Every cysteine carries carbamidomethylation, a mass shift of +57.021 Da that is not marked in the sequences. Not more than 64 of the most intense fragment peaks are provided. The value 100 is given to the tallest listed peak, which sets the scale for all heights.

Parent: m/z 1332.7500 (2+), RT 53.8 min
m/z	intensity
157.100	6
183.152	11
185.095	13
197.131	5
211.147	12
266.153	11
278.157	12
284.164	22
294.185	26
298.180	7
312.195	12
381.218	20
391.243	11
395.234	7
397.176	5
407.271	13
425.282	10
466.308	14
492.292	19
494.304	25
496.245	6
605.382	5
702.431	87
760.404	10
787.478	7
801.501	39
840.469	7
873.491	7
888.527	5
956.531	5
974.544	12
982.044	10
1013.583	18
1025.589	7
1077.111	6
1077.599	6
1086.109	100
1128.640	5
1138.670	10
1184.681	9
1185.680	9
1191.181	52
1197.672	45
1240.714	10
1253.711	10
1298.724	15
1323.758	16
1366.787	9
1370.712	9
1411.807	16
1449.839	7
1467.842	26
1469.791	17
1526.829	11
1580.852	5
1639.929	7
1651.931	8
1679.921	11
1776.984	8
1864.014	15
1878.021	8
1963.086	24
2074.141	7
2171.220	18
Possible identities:
- SPVPLPPVTHLDLTPSPDVPLTIMK - 99%
Calculated monoisotopic mass: 2663.4608 Da; Precursor error: +9.2 ppm; Matched intensity: 90%; Cleavages seen: 19 of 24; Measured neutral mass: 2663.485 Da; Order not shown by the fragments: S1-P2, P7-V8, P15-S16, P17-D18, M24-K25
Assignments: 157.100 [a2]; 183.152 [int PL-CO]; 185.095 [b2]; 197.131 [int PV]; 211.147 [int PL]; 266.153 [b3-H2O]; 278.157 [y2]; 284.164 [b3]; 294.185 [int PVP]; 298.180 [int PVT]; 312.195 [int LTP]; 381.218 [b4]; 391.243 [y3]; 395.234 [int PPVT]; 397.176 [int PSPD]; 407.271 [int PVPL]; 425.282 [int PLTI]; 466.308 [a5]; 492.292 [y4]; 494.304 [b5]; 496.245 [int PSPDV]; 605.382 [y5]; 702.431 [y6]; 787.478 [b8]; 801.501 [y7]; 888.527 [b9]; 982.044 [b19^2]; 1013.583 [y9]; 1025.589 [b10]; 1077.111 [y20-H2O^2]; 1077.599 [y20-NH3^2]; 1086.109 [y20^2]; 1128.640 [b22-H2O^2]; 1138.670 [b11]; 1191.181 [y22^2]; 1197.672 [y11]; 1240.714 [y23^2]; 1253.711 [b12]; 1298.724 [y12]; 1323.758 [parent-H2O^2]; 1366.787 [b13]; 1411.807 [y13]; 1449.839 [b14-H2O]; 1467.842 [b14]; 1526.829 [y14]; 1639.929 [y15]; 1651.931 [b16]; 1776.984 [y16]; 1864.014 [b18]; 1878.021 [y17]; 1963.086 [b19]; 2074.141 [y19]; 2171.220 [y20]

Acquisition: The sample was obtained from Homo sapiens. Fragmentation type: HCD.